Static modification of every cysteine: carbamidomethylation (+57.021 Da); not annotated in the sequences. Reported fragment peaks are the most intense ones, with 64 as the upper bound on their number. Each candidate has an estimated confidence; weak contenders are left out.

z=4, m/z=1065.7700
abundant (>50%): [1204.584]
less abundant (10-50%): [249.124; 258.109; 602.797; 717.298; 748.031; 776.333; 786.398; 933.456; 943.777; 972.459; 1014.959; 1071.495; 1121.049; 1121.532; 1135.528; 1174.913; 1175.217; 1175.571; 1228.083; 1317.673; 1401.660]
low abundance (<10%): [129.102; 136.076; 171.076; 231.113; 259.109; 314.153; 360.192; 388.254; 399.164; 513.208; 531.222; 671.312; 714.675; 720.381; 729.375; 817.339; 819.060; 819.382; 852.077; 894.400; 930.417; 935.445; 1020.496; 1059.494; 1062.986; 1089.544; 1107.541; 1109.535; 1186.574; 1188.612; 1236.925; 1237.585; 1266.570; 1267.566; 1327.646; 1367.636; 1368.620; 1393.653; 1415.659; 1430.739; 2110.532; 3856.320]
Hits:
- EFGTNWPVYMTK[Acetyl]PDGTYIVMTVQELLPSSFGPEDLQK, probability 50%
- [Acetyl]-EFGTNWPVYMTKPDGTYIVMTVQELLPSSFGPEDLQK, probability 40%
From protein: Cytidine deaminase (CDA, P32320)
Organism: Homo sapiens
Measured neutral mass: 4259.051 Da
Ions assigned (best match):
1204.584 y11
786.398 y7
602.797 y11²⁺
1317.673 y12
1121.532 b19²⁺
258.109 QE internal
249.124 a2
933.456 y8
717.298 b6-H2O
729.375 y6
1186.574 y11-H2O
1237.585 b21²⁺
1107.541 y10
129.102 y1-H2O
1020.496 y9
136.076 Y immonium
360.192 PVY internal
1430.739 y13
531.222 b5-H2O
259.109 b2-H2O
388.254 y3
1062.986 b18-H2O²⁺
1415.659 b24²⁺
1188.612 y21-H2O²⁺

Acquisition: In terms of species, the sample is from Homo sapiens. Proteolytic enzyme: trypsin. The experiment used HCD for fragmentation.